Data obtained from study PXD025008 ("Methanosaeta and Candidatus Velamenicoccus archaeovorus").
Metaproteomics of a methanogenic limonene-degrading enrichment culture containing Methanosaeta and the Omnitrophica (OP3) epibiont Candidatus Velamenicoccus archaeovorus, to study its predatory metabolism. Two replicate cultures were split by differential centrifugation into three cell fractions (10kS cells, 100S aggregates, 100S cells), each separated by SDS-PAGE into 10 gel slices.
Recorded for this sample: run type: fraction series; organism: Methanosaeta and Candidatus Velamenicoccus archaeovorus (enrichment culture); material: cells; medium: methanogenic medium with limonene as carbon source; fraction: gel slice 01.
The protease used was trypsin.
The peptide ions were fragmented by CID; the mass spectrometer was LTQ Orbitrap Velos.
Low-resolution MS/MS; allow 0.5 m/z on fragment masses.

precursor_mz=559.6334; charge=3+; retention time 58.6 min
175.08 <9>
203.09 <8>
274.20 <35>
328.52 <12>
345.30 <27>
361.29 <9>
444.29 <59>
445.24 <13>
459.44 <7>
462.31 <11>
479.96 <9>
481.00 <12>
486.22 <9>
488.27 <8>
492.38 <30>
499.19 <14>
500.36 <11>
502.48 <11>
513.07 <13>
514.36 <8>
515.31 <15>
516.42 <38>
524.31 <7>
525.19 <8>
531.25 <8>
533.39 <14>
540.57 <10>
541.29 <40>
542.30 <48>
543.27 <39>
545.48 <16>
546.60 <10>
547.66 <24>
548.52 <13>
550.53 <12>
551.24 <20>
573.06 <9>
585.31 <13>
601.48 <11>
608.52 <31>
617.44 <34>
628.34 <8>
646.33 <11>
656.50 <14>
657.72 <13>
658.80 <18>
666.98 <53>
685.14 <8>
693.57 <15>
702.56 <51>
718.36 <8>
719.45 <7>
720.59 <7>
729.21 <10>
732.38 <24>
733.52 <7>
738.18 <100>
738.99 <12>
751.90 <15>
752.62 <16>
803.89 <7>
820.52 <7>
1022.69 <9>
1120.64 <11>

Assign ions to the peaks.
175.08 y1 | 203.09 b2 | 274.20 y2 | 345.30 y3 | 444.29 y4 | 445.24 y4 isotope | 486.22 b5 | 502.48 b10-H2O^2 | 585.31 b6 | 608.52 b12-H2O^2 | 617.44 b12^2 | 656.50 y6 | 666.98 b13^2 | 693.57 b14-H2O^2 | 702.56 b14^2 | 738.18 y14^2 | 751.90 b15^2 | 1120.64 b11

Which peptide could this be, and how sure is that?
TTPADVGYSEVLVAVR
Match confidence: confident

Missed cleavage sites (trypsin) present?
Zero missed sites.

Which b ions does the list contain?
b2, b5, b6, b11, b12, b13, b14 and b15.